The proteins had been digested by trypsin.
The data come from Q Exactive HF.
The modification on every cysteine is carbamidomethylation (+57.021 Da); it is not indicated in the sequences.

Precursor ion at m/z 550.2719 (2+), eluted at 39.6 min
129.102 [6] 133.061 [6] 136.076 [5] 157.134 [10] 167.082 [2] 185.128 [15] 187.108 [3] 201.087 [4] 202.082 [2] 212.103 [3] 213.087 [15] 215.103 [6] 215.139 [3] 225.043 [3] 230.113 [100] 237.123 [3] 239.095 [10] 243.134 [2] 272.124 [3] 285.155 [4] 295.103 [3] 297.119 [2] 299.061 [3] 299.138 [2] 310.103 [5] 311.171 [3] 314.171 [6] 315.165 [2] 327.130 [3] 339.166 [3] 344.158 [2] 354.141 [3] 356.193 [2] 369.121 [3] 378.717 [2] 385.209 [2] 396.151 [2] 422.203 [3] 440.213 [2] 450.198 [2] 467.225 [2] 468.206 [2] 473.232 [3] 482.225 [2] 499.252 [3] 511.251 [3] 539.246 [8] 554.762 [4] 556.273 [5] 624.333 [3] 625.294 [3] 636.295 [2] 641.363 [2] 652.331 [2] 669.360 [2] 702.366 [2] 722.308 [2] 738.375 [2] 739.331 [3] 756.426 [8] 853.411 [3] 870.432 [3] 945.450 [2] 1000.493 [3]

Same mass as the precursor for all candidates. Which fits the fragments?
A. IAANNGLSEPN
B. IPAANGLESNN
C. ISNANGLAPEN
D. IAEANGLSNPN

D: IAEANGLSNPN.

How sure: high
Annotated peaks: 133.061 (y1), 230.113 (y2), 344.158 (y3), 185.128 (b2), 314.171 (b3), 385.209 (b4), 499.252 (b5), 556.273 (b6), 669.360 (b7), 870.432 (b9), 212.103 (y2-H2O), 213.087 (y2-NH3), 327.130 (y3-NH3), 482.225 (b5-NH3), 539.246 (b6-NH3), 652.331 (b7-NH3), 738.375 (b8-H2O), 853.411 (b9-NH3), 157.134 (a2), 641.363 (a7), 201.087 (AE internal), 202.082 (SN internal), 272.124 (AEA internal), 285.155 (NGL internal), 315.165 (LSN internal), 356.193 (ANGL internal)